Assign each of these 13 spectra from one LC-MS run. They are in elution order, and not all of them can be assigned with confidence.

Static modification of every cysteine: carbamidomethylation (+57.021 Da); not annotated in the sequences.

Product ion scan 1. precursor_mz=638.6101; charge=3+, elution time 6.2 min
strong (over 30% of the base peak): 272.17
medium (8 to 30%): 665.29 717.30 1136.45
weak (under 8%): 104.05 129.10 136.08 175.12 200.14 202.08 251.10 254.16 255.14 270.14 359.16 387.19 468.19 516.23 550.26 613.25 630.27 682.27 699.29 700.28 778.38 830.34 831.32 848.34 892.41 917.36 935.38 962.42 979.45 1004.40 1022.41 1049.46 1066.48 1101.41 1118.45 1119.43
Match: KEEENSMSSNIDYDPR (confidence 99%)
Mods: none | Mass error: -1.3 ppm | Intensity explained: 96%
Marked peaks: {"175.12": "y1+", "272.17": "y2+", "550.26": "y4+", "665.29": "y5+", "778.38": "y6+", "892.41": "y7+", "979.45": "y8+", "1066.48": "y9+", "387.19": "b3+", "516.23": "b4+", "630.27": "b5+", "717.30": "b6+", "359.16": "b6++", "848.34": "b7+", "935.38": "b8+", "468.19": "b8++", "1022.41": "b9+", "1136.45": "b10+", "254.16": "y2-H2O+", "255.14": "y2-NH3+", "962.42": "y8-NH3+", "1049.46": "y9-NH3+", "613.25": "b5-NH3+", "699.29": "b6-H2O+", "700.28": "b6-NH3+", "830.34": "b7-H2O+", "831.32": "b7-NH3+", "917.36": "b8-H2O+", "1004.40": "b9-H2O+", "1118.45": "b10-H2O+", "1119.43": "b10-NH3+", "202.08": "NS internal", "104.05": "Imm-M", "136.08": "Imm-Y"}

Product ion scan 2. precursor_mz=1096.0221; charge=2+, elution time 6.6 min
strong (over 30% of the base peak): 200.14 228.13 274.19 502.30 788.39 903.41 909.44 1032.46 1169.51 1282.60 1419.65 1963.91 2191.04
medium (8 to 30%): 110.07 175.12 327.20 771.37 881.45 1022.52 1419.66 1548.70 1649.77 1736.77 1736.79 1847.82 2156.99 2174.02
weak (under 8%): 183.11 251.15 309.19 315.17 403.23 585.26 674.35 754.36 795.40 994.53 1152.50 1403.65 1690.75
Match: NIVQSTEHLHEDNGDVEVR (confidence 99%)
Mods: none | Mass error: -0.2 ppm | Intensity explained: 89%
Marked peaks: {"175.12": "y1+", "274.19": "y2+", "403.23": "y3+", "502.30": "y4+", "674.35": "y6+", "788.39": "y7+", "903.41": "y8+", "1032.46": "y9+", "1169.51": "y10+", "585.26": "y10++", "1282.60": "y11+", "1419.66": "y12+", "1548.70": "y13+", "1736.79": "y15+", "1963.91": "y17+", "228.13": "b2+", "327.20": "b3+", "909.44": "b8+", "1022.52": "b9+", "1403.65": "b12+", "771.37": "y7-NH3+", "1152.50": "y10-NH3+", "1847.82": "y16-NH3+", "309.19": "b3-H2O+", "754.36": "b7-H2O+", "200.14": "a2+", "881.45": "a8+", "994.53": "a9+", "2191.04": "precursor+", "251.15": "HL internal", "315.17": "VQS internal", "110.07": "Imm-H"}

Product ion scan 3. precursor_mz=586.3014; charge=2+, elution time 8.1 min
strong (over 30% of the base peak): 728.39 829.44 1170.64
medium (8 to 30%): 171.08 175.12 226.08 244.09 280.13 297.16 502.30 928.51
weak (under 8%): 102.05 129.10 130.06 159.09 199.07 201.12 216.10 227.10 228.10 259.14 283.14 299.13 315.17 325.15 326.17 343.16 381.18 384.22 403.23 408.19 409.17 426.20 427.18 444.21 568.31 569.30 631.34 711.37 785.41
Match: ENVTPEVLDR (confidence 99%)
Mods: none | Mass error: +0.2 ppm | Intensity explained: 58%
Marked peaks: {"175.12": "y1+", "403.23": "y3+", "502.30": "y4+", "631.34": "y5+", "728.39": "y6+", "829.44": "y7+", "928.51": "y8+", "244.09": "b2+", "343.16": "b3+", "444.21": "b4+", "711.37": "y6-NH3+", "226.08": "b2-H2O+", "325.15": "b3-H2O+", "426.20": "b4-H2O+", "427.18": "b4-NH3+", "102.05": "a1+", "216.10": "a2+", "315.17": "a3+", "201.12": "VT internal", "227.10": "PE internal", "326.17": "PEV internal"}

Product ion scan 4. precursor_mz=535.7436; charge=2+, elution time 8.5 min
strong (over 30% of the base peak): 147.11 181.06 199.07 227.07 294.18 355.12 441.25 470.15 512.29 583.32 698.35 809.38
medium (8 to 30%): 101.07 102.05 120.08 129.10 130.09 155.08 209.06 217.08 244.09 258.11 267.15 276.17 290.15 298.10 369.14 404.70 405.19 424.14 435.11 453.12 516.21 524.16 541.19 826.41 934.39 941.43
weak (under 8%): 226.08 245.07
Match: EDQDAAFFK (confidence 99%)
Mods: none | Mass error: +0.9 ppm | Intensity explained: 80%
Marked peaks: {"147.11": "y1+", "294.18": "y2+", "441.25": "y3+", "512.29": "y4+", "583.32": "y5+", "698.35": "y6+", "826.41": "y7+", "941.43": "y8+", "245.07": "b2+", "129.10": "y1-H2O+", "130.09": "y1-NH3+", "276.17": "y2-H2O+", "809.38": "y7-NH3+", "404.70": "y7-H2O++", "227.07": "b2-H2O+", "355.12": "b3-H2O+", "470.15": "b4-H2O+", "541.19": "b5-H2O+", "102.05": "a1+", "217.08": "a2+", "244.09": "DQ internal", "258.11": "DAA internal", "290.15": "AAF internal", "101.07": "Imm-Q", "120.08": "Imm-F"}

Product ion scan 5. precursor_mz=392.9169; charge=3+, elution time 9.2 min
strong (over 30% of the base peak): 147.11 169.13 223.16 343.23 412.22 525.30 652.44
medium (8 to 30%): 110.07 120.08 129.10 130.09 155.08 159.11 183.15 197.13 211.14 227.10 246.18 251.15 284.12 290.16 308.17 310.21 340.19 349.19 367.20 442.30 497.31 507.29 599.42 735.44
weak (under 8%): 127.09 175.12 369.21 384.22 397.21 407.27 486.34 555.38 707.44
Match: KGPELPLVPVK (confidence 99%)
Mods: none | Mass error: +0.9 ppm | Intensity explained: 75%
Marked peaks: {"147.11": "y1+", "246.18": "y2+", "343.23": "y3+", "442.30": "y4+", "555.38": "y5+", "652.44": "y6+", "412.22": "b4+", "525.30": "b5+", "735.44": "b7+", "129.10": "y1-H2O+", "130.09": "y1-NH3+", "507.29": "b5-H2O+", "384.22": "a4+", "497.31": "a5+", "707.44": "a7+", "127.09": "GP-CO internal", "155.08": "GP internal", "169.13": "VP-CO internal", "183.15": "LP-CO internal", "197.13": "VP internal", "211.14": "LP internal", "227.10": "PE internal", "284.12": "GPE internal", "310.21": "PLV internal", "340.19": "PEL internal", "397.21": "GPEL internal", "407.27": "PLVP internal"}

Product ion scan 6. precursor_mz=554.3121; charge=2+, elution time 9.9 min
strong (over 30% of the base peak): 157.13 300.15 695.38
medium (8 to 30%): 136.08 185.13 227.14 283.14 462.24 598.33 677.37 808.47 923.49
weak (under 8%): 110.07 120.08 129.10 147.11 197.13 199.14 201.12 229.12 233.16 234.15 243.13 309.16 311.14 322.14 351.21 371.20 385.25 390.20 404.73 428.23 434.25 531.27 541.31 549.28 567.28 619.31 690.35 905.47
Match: EIGLWYAKK (confidence 70%); alternatively another sequence or form (confidence 30%)
Marked peaks: {"147.11": "y1+", "695.38": "y5+", "808.47": "y6+", "404.73": "y6++", "243.13": "b2+", "300.15": "b3+", "129.10": "y1-H2O+", "549.28": "WYAK internal", "136.08": "Imm-Y"}

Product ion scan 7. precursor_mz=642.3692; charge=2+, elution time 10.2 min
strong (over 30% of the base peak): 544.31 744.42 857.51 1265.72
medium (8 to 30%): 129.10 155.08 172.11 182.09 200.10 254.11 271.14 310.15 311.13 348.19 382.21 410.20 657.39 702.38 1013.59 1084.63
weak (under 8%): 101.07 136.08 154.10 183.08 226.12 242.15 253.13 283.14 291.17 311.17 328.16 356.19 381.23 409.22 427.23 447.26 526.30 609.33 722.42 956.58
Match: QAAGVISLPVGGSK (confidence 99%)
Mods: none | Mass error: -0.5 ppm | Intensity explained: 80%
Marked peaks: {"291.17": "y3+", "348.19": "y4+", "447.26": "y5+", "544.31": "y6+", "657.39": "y7+", "744.42": "y8+", "857.51": "y9+", "956.58": "y10+", "1013.59": "y11+", "1084.63": "y12+", "200.10": "b2+", "271.14": "b3+", "328.16": "b4+", "427.23": "b5+", "129.10": "y1-H2O+", "526.30": "y6-H2O+", "182.09": "b2-H2O+", "183.08": "b2-NH3+", "253.13": "b3-H2O+", "254.11": "b3-NH3+", "310.15": "b4-H2O+", "311.13": "b4-NH3+", "409.22": "b5-H2O+", "410.20": "b5-NH3+", "609.33": "b7-H2O+", "722.42": "b8-H2O+", "101.07": "a1+", "172.11": "a2+", "311.17": "PVGG internal"}

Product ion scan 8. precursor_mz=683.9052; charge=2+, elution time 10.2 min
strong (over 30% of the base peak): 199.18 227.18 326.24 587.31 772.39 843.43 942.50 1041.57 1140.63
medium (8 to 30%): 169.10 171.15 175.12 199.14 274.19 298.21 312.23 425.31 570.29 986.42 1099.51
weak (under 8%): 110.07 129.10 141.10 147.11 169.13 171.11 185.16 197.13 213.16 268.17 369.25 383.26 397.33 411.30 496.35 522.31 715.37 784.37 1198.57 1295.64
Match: LIVVVAGQPSEVR (confidence 99%)
Mods: none | Mass error: -1.6 ppm | Intensity explained: 87%
Marked peaks: {"175.12": "y1+", "274.19": "y2+", "587.31": "y5+", "715.37": "y6+", "772.39": "y7+", "843.43": "y8+", "942.50": "y9+", "1041.57": "y10+", "1140.63": "y11+", "227.18": "b2+", "326.24": "b3+", "425.31": "b4+", "570.29": "y5-NH3+", "199.18": "a2+", "171.11": "VA internal", "171.15": "VV-CO internal", "185.16": "IV-CO internal", "199.14": "VV internal", "213.16": "IV internal", "298.21": "VVV internal", "312.23": "IVV internal", "369.25": "VVVA internal", "411.30": "IVVV internal"}

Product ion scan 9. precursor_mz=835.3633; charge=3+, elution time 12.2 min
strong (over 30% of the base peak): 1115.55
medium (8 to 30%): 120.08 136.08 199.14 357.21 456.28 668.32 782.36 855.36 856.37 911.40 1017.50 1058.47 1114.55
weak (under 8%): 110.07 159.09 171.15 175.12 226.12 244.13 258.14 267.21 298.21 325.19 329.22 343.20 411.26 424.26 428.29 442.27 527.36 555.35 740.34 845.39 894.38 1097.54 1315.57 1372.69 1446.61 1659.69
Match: GSYWTLHPDSGNMFENGCYLR (confidence 90%)
Mods: only the fixed ones | Mass error: -0.2 ppm | Intensity explained: 29%
Marked peaks: {"175.12": "y1+", "668.32": "y5+", "782.36": "y6+", "911.40": "y7+", "1058.47": "y8+", "1659.69": "y14+", "845.39": "b7+", "1315.57": "b12+", "1446.61": "b13+", "894.38": "y7-NH3+", "110.07": "Imm-H", "120.08": "Imm-F", "136.08": "Imm-Y", "159.09": "Imm-W"}

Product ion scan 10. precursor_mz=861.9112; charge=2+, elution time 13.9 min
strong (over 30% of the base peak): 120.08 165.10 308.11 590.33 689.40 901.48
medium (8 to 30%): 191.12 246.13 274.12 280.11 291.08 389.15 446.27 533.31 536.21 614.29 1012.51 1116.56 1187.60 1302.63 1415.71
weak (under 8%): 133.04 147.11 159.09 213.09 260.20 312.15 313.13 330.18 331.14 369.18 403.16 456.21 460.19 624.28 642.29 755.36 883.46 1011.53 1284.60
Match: FCIDASQPDVGSWLK (confidence 99%)
Mods: only the fixed ones | Mass error: -0.3 ppm | Intensity explained: 82%
Marked peaks: {"147.11": "y1+", "260.20": "y2+", "446.27": "y3+", "533.31": "y4+", "590.33": "y5+", "689.40": "y6+", "901.48": "y8+", "1116.56": "y10+", "1187.60": "y11+", "1302.63": "y12+", "1415.71": "y13+", "308.11": "b2+", "536.21": "b4+", "883.46": "y8-H2O+", "1011.53": "y9-H2O+", "1012.51": "y9-NH3+", "280.11": "a2+", "213.09": "PD internal", "246.13": "CI-CO internal", "274.12": "CI internal", "312.15": "PDV internal", "313.13": "GSW-H2O internal", "331.14": "GSW internal", "369.18": "PDVG internal", "389.15": "CID internal", "456.21": "PDVGS internal", "460.19": "CIDA internal", "642.29": "PDVGSW internal", "120.08": "Imm-F", "133.04": "Imm-C(cam)", "159.09": "Imm-W"}

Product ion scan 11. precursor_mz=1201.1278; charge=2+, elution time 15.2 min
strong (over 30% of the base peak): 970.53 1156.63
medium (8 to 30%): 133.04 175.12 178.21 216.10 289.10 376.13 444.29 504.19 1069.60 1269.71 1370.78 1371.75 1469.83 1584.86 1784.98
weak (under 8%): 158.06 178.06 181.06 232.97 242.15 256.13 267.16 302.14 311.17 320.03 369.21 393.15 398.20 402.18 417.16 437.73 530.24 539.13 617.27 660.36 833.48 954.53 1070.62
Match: SQCQISLDVTLSVPNVSEGIVR (confidence 99%)
Mods: only the fixed ones | Mass error: +3.8 ppm | Intensity explained: 74%
Marked peaks: {"175.12": "y1+", "444.29": "y4+", "660.36": "y6+", "970.53": "y9+", "1069.60": "y10+", "1156.63": "y11+", "1269.71": "y12+", "1370.78": "y13+", "1469.83": "y14+", "1584.86": "y15+", "1784.98": "y17+", "216.10": "b2+", "376.13": "b3+", "504.19": "b4+", "617.27": "b5+", "289.10": "QC internal", "311.17": "VPN internal", "402.18": "CQI internal", "530.24": "QCQI internal", "133.04": "Imm-C(cam)"}

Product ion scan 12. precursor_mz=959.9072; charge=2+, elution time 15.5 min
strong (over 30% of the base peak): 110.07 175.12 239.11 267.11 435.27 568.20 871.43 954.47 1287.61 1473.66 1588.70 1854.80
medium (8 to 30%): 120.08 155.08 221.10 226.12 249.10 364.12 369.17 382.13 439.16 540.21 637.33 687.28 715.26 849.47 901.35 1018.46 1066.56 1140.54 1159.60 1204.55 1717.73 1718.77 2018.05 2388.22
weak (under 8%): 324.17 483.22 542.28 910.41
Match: HEDGEFWM(+15.99)SFSDFLR (confidence 99%)
Mods: oxidation on M8 | Mass error: +0.3 ppm | Intensity explained: 67%
Marked peaks: {"175.12": "y1+", "435.27": "y3+", "637.33": "y5+", "871.43": "y7+", "1018.46": "y8+", "1204.55": "y9+", "267.11": "b2+", "382.13": "b3+", "439.16": "b4+", "568.20": "b5+", "715.26": "b6+", "901.35": "b7+", "954.47": "y8-CH4SO+", "1287.61": "y10-CH4SO+", "1588.70": "y13-CH4SO+", "249.10": "b2-H2O+", "364.12": "b3-H2O+", "239.11": "a2+", "540.21": "a5+", "110.07": "Imm-H", "120.08": "Imm-F"}

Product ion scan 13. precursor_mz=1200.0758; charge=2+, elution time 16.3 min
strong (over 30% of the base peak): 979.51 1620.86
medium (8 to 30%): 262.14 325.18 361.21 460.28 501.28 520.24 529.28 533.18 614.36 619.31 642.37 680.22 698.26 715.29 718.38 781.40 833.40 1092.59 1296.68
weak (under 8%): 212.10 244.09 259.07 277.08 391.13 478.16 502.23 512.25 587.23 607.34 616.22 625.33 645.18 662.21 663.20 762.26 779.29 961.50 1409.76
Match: DSSNEM(+15.99)VPNLGFIPTSSFVVDK (confidence 99%)
Mods: oxidation on M6 | Mass error: +0.3 ppm | Intensity explained: 80%
Marked peaks: {"262.14": "y2+", "361.21": "y3+", "460.28": "y4+", "607.34": "y5+", "781.40": "y7+", "979.51": "y9+", "1092.59": "y10+", "1296.68": "y12+", "1409.76": "y13+", "1620.86": "y15+", "533.18": "b5+", "680.22": "b6+", "779.29": "b7+", "961.50": "y9-H2O+", "616.22": "b6-CH4SO+", "662.21": "b6-H2O+", "663.20": "b6-NH3+", "715.29": "b7-CH4SO+", "762.26": "b7-NH3+", "212.10": "PN internal", "244.09": "NE internal", "259.07": "EM(+15.99)-H2O internal", "277.08": "EM(+15.99) internal", "325.18": "PNL internal", "391.13": "NEM(+15.99) internal", "478.16": "SNEM(+15.99) internal", "520.24": "PTSSF internal", "529.28": "PNLGF internal", "619.31": "PTSSFV internal"}

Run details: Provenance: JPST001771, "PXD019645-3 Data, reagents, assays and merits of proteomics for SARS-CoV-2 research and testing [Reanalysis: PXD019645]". Conditions of this sample: material: cells. Proteins were subjected to digestion with trypsin. Spectrometer: Orbitrap Fusion Lumos.